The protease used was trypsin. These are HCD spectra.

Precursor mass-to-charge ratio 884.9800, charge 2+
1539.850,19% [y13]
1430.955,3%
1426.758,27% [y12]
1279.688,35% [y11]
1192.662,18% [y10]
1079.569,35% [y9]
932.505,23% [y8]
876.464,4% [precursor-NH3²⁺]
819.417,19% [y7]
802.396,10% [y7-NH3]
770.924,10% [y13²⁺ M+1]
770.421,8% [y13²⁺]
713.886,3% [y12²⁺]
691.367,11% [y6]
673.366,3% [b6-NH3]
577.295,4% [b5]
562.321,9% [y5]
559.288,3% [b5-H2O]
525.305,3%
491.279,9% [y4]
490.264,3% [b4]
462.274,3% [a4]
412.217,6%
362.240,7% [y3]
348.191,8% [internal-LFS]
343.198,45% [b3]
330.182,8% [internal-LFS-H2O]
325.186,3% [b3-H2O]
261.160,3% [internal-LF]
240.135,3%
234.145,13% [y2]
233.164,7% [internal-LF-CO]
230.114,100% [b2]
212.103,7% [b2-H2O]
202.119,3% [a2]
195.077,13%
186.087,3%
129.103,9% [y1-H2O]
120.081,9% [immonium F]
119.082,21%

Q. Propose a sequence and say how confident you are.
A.
  TQLFSLFIQEAEKSK, very strong, 99%